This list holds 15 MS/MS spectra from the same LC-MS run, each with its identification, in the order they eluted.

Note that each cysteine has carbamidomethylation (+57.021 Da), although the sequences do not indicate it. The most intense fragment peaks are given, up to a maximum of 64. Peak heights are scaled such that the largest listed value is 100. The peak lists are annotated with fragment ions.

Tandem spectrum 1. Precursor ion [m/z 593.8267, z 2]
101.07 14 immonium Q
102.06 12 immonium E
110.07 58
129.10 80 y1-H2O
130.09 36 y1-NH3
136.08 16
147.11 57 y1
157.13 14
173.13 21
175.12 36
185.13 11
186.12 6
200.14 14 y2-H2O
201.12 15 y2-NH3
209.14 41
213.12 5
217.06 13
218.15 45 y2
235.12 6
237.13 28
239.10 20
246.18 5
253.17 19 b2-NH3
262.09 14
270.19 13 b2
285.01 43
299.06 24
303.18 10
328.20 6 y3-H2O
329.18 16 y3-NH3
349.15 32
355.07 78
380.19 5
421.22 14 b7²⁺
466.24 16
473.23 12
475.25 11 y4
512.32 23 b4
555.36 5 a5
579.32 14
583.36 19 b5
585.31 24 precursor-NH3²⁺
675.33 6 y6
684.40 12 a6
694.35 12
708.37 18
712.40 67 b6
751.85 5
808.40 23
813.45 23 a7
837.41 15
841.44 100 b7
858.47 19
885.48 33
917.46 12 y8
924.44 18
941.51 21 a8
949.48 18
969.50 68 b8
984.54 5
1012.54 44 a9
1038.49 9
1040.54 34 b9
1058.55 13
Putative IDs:
1. IRIEAEEQAK, confident
Monoisotopic mass: 1185.6354 Da; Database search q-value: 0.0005; Order not shown by the fragments: I1-R2, I3-E4

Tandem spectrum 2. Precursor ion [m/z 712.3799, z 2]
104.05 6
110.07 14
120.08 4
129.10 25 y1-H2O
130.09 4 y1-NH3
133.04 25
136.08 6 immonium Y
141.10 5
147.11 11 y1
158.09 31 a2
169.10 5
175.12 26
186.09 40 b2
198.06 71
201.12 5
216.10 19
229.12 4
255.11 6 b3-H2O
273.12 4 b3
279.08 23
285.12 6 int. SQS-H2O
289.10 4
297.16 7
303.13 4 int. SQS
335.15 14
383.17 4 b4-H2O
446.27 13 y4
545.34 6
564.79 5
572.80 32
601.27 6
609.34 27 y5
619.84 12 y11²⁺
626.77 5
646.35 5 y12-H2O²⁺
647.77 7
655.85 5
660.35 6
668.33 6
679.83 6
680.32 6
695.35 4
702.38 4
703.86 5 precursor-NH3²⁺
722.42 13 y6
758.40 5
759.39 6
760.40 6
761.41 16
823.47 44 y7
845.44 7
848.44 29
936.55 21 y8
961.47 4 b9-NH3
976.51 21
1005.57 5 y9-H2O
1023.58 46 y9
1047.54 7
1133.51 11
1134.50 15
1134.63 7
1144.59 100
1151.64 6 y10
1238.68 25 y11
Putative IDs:
1. NASQSITIYGNKK, confident
Monoisotopic mass: 1422.7467 Da; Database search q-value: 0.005; Order not shown by the fragments: N1-A2, G10-K12

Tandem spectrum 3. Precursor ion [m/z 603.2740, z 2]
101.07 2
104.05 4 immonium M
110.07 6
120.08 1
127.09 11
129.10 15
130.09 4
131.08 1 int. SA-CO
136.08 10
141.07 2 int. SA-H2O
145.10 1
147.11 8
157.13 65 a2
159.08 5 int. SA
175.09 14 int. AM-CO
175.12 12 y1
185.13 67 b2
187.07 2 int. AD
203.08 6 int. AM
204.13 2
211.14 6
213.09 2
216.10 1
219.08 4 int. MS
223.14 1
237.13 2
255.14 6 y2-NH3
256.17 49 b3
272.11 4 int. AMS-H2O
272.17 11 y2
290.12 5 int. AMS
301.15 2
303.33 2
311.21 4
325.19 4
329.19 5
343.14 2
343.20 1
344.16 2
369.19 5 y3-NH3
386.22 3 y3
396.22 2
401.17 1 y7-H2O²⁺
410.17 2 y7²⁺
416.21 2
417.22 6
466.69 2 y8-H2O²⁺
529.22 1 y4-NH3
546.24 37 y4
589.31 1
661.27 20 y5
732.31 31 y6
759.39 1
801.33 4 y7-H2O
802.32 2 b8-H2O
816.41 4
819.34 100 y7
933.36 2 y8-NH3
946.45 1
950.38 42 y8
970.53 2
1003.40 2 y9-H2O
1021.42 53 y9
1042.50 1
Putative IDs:
1. ALAMSADCNPR, confident
Monoisotopic mass: 1204.5329 Da; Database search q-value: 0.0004; Order not shown by the fragments: A1-L2

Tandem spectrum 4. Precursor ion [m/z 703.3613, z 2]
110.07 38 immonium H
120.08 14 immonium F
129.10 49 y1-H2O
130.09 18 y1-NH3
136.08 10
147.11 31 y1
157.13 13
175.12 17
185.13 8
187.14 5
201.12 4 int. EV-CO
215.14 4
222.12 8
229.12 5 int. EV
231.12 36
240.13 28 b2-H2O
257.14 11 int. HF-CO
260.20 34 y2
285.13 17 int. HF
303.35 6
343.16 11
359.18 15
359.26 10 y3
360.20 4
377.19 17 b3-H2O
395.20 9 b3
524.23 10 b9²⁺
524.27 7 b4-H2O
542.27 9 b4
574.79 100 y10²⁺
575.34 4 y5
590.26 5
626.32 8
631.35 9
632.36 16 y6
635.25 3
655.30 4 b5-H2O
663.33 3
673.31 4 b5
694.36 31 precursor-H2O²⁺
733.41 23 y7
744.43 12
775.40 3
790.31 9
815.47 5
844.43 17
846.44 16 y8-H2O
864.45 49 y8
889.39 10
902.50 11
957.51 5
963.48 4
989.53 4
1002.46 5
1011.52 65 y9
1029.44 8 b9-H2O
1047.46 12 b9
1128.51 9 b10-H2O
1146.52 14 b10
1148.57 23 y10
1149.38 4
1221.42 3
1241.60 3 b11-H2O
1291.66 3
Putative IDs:
1. EKHFMTGSEVLK, confident
Monoisotopic mass: 1404.7071 Da; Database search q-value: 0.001; Order not shown by the fragments: E1-K2, S8-E9

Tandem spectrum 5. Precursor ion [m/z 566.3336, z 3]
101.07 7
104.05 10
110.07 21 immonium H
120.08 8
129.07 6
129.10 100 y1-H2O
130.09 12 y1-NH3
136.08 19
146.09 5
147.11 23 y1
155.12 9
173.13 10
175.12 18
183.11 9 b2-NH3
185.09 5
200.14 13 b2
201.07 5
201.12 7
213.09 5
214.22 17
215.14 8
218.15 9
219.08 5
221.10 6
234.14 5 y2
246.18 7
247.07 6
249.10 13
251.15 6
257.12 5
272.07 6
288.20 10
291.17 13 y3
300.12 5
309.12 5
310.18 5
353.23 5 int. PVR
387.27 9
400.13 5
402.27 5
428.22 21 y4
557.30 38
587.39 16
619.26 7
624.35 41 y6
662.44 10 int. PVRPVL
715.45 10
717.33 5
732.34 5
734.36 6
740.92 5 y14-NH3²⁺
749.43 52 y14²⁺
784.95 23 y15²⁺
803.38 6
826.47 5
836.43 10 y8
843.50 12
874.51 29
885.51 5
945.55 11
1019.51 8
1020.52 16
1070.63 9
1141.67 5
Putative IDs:
1. KAPVRPVLPDPVHGSK, confident
Monoisotopic mass: 1695.9784 Da; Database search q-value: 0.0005; Order not shown by the fragments: P3-L8, P9-D10, P11-V12

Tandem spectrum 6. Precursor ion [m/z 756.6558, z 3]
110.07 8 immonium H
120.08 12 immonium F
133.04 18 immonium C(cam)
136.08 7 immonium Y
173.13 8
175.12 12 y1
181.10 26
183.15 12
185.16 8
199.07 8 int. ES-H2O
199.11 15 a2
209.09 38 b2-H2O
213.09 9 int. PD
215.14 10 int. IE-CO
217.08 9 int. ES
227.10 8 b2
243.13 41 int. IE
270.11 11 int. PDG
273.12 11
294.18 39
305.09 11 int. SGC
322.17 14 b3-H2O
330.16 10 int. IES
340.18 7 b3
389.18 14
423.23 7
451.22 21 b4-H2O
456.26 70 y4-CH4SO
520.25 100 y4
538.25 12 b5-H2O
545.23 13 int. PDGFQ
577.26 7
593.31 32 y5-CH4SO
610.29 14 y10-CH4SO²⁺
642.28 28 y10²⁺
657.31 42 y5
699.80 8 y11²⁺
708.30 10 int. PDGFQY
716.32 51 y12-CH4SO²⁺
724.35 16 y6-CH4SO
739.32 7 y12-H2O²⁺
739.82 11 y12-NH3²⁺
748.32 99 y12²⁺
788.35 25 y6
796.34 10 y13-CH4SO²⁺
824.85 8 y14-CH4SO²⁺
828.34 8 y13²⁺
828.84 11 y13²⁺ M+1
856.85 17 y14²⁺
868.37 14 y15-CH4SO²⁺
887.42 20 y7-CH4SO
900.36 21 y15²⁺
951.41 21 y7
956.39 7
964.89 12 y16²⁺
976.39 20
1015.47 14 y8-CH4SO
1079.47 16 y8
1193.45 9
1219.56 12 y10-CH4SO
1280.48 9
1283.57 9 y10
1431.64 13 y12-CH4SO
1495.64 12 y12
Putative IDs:
1. EPIESGCPDGFQYMHPTM[+15.9949]R, confident
Monoisotopic mass: 2266.9446 Da; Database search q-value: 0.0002; Order not shown by the fragments: E1-P2, G10-F11, P16-M18

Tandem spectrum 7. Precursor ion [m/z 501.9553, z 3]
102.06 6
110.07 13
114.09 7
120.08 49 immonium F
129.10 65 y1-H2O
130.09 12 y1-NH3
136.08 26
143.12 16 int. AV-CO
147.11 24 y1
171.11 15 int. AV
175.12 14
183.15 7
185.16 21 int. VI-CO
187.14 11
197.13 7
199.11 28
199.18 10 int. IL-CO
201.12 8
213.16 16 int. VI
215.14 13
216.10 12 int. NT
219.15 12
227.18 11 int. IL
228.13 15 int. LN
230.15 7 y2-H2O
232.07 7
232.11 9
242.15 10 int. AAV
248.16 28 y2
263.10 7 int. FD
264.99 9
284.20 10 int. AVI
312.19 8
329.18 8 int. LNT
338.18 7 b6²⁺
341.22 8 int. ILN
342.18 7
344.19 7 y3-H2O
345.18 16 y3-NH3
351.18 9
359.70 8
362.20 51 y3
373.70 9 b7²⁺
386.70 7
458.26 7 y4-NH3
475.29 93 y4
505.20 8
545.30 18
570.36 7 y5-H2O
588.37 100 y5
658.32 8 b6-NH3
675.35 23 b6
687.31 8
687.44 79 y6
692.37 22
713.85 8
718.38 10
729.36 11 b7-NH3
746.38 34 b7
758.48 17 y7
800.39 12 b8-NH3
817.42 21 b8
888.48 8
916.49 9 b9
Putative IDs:
1. IKFDGNAAVILNTK, confident
Monoisotopic mass: 1502.8457 Da; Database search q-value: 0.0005; Order not shown by the fragments: I1-N6

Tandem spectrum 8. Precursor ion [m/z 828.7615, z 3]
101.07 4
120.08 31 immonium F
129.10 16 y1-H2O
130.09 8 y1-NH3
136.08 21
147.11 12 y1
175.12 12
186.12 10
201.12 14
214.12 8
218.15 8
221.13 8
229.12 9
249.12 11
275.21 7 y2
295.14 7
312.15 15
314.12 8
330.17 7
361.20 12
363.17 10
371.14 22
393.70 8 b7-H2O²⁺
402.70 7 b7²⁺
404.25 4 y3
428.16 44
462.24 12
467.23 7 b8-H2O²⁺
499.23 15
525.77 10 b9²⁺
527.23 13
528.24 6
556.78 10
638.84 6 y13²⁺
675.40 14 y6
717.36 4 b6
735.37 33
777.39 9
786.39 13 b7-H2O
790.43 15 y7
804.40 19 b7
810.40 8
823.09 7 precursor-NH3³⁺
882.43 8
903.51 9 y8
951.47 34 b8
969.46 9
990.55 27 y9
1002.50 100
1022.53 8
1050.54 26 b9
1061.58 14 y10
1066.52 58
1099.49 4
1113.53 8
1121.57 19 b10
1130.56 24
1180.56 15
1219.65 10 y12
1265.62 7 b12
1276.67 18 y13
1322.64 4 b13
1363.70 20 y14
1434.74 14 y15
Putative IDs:
1. ERFLGNSFVASGGTASLDSAIEKK, confident
Monoisotopic mass: 2483.2656 Da; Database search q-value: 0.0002; Order not shown by the fragments: E1-N6, S19-I21

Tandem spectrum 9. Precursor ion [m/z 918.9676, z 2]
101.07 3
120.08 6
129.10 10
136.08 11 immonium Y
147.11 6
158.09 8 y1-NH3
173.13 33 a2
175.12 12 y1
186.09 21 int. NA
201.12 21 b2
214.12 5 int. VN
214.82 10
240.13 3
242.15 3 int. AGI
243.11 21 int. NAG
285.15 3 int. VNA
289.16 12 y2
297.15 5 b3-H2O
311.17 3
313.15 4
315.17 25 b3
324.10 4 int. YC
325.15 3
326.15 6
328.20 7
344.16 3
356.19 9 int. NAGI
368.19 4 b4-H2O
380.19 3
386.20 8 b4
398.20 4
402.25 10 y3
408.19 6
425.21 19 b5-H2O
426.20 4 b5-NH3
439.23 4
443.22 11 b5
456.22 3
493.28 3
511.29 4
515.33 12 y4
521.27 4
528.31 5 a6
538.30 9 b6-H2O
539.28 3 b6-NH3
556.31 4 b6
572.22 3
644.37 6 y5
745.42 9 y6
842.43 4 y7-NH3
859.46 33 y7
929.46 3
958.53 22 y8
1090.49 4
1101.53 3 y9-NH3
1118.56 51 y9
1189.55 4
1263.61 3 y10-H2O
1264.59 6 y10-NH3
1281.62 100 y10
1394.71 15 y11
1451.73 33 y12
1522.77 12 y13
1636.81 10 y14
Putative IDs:
1. TVNAGIYCVNTELLNR, confident
Monoisotopic mass: 1835.9200 Da; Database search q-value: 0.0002; Order not shown by the fragments: T1-V2

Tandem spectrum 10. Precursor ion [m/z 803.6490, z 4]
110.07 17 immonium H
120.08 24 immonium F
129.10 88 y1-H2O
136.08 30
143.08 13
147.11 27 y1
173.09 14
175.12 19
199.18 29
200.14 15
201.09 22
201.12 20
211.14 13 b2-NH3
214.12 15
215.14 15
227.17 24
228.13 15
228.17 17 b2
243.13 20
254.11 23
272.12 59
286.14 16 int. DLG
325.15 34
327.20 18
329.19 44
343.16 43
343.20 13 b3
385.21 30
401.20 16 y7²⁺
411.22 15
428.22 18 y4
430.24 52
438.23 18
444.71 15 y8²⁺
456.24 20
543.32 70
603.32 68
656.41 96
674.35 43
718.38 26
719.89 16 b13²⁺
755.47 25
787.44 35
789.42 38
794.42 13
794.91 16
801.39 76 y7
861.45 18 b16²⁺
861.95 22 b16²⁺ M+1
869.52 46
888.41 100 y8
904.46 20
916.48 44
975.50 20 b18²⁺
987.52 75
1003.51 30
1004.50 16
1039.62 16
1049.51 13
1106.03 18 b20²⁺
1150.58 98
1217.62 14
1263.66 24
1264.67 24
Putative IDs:
1. VKDLGFDLLVHSNPEGIDM[+15.9949]NISPFEHGSK, probable
Monoisotopic mass: 3210.5656 Da; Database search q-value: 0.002; Order not shown by the fragments: V1-K2, L4-N13, P14-G16, I17-D18, M19-N20, P23-E25, H26-S28

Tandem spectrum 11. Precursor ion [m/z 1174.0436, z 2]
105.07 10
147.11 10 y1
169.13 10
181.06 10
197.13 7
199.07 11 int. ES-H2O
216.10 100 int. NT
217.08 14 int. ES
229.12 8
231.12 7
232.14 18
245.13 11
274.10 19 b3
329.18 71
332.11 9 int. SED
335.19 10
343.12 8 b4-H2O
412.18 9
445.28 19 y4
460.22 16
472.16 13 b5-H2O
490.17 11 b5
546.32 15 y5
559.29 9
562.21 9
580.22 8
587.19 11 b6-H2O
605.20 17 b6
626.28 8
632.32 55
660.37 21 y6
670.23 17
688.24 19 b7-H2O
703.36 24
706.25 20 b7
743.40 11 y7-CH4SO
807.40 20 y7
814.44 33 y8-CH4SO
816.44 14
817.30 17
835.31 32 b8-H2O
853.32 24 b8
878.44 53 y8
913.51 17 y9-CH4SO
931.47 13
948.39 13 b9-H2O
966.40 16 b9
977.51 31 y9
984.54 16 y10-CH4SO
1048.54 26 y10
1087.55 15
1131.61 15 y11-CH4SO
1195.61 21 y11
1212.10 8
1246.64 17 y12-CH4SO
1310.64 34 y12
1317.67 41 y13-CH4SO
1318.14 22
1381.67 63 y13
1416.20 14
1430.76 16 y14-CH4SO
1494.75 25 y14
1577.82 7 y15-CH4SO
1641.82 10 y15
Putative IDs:
1. SGESEDTFIADFAVAM[+15.9949]NTGQIK, confident
Monoisotopic mass: 2346.0686 Da; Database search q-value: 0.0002; Order not shown by the fragments: S1-E3, S4-E5, G19-I21

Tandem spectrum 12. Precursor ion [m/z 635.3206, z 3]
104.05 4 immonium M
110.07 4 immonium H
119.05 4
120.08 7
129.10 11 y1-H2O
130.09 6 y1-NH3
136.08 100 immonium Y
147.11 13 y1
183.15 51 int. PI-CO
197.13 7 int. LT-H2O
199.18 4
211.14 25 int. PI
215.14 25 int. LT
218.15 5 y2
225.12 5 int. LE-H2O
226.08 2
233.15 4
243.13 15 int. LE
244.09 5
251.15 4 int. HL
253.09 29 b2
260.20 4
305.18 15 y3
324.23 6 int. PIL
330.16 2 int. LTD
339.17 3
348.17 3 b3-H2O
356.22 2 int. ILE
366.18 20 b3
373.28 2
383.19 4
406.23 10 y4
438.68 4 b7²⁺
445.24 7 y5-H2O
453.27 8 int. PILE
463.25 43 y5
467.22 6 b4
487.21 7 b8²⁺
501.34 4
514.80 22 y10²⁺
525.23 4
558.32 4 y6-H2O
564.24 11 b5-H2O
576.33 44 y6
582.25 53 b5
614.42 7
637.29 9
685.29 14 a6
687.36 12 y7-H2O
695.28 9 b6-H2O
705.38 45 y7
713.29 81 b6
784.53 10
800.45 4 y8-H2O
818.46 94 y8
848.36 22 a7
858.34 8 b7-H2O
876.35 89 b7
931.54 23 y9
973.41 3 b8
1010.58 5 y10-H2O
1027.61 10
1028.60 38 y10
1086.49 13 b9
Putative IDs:
1. DHLTDMYPILELGTSAK, confident
Monoisotopic mass: 1902.9397 Da; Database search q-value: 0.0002; Order not shown by the fragments: D1-H2

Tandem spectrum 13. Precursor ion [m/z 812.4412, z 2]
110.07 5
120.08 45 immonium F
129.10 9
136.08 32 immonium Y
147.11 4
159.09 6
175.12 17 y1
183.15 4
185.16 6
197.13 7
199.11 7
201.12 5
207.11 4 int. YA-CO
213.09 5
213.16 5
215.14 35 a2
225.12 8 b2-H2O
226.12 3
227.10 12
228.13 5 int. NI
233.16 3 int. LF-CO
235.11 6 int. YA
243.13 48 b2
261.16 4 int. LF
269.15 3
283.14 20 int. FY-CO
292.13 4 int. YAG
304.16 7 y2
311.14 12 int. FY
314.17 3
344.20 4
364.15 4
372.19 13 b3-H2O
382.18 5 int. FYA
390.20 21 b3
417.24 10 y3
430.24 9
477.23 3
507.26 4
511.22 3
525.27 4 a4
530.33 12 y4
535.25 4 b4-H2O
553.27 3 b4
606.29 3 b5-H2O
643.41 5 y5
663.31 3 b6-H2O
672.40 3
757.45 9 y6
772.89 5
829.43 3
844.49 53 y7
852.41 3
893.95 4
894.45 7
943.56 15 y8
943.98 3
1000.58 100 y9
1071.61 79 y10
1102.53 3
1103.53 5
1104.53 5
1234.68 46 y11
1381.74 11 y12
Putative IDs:
1. ELFYAGVSNIIIER, confident
Monoisotopic mass: 1622.8668 Da; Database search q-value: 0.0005; Order not shown by the fragments: E1-L2

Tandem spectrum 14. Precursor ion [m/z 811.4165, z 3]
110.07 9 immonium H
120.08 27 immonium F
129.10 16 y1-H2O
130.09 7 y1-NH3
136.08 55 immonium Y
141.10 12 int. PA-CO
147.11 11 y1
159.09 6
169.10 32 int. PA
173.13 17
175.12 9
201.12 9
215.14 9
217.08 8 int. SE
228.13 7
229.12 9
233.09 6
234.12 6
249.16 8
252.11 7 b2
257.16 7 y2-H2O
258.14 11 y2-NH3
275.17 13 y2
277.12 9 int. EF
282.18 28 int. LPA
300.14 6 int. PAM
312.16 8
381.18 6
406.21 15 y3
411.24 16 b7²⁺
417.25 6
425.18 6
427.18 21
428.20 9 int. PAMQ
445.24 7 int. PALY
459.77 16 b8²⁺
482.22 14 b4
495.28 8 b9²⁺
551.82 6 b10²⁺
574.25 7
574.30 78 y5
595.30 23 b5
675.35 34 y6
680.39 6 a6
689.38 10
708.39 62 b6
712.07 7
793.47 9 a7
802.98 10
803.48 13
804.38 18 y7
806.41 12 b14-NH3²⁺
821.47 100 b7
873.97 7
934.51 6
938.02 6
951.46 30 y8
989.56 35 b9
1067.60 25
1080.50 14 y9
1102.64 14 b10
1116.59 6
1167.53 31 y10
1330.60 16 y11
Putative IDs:
1. HNMVLLLPALYSEFETPAMQK, confident
Monoisotopic mass: 2431.2280 Da; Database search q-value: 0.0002; Order not shown by the fragments: H1-N2, M3-V4, P17-A18

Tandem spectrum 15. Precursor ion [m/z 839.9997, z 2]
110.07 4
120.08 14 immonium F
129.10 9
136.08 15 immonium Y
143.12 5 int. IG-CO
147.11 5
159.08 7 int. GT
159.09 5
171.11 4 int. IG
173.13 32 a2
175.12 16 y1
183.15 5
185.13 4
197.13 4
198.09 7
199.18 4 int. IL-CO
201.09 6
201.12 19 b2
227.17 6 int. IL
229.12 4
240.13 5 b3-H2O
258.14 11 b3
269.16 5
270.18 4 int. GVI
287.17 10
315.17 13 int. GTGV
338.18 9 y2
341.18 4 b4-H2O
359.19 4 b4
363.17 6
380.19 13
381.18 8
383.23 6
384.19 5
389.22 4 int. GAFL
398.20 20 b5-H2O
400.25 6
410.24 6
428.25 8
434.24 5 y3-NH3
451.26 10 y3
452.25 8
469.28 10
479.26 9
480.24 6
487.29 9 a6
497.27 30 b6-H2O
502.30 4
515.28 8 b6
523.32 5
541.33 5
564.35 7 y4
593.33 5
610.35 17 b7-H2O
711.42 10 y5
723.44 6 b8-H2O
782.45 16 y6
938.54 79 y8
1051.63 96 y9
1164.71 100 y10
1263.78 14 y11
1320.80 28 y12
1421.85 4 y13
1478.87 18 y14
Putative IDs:
1. SIGTGVILVGAFLLYR, confident
Monoisotopic mass: 1677.9818 Da; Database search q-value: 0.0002; Order not shown by the fragments: S1-I2, V9-G10

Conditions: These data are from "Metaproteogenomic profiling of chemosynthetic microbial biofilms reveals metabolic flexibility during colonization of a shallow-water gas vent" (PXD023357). Recorded for this sample: organism: microbial mat metagenome (Epsilon- and Gammaproteobacteria); material: filamentous microbial biofilm; setting: shallow-water marine gas vent, about 3 m depth; extract: total protein, Laemmli buffer and urea, in-gel trypsin digest; method: label-free nanoLC-MS/MS, C18, Q Exactive HF, data-dependent acquisition. Digestion: trypsin.